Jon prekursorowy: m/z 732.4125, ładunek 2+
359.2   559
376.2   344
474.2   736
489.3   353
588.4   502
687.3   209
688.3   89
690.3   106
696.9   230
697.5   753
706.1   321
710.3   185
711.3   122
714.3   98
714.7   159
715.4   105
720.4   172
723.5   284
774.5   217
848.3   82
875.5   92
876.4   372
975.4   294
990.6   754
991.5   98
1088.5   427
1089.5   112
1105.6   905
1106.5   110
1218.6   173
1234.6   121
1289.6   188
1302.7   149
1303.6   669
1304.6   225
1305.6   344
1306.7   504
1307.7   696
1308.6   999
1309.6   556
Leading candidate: (tmtpro)-ALVWTDDLAR, very strong
PTMs: a TMTpro tag on the N-terminus
Elemental formula: C60[13C]7H107N15[15N]2O19
Theoretical neutral mass: 1462.8105 Da
Precursor mass error: -0.0 ppm
Matched intensity: 49%
Precursor neutral mass: 1462.810 Da
Peak labels: 359.2 = y3, 376.2 = b1, 474.2 = y4, 489.3 = b2, 588.4 = b3, 690.3 = y6, 723.5 = precursor-H2O(2+), 774.5 = b4, 875.5 = b5, 876.4 = y7, 975.4 = y8, 990.6 = b6, 991.5 = b6 M+1, 1088.5 = y9, 1089.5 = y9 M+1, 1105.6 = b7, 1106.5 = b7 M+1, 1218.6 = b8, 1289.6 = b9

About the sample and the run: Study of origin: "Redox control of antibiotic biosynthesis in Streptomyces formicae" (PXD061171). Organism(s): Streptomyces formicae. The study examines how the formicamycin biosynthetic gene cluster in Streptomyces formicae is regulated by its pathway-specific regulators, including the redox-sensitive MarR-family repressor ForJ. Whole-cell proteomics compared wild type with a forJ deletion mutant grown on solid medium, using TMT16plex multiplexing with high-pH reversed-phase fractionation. Sample conditions: material: whole-cell biomass; medium: SFM agar; time: 5 days growth. enzyme=trypsin. Acquired on Orbitrap Eclipse with CID. Fragment masses are of low resolution, good to about 0.5 m/z.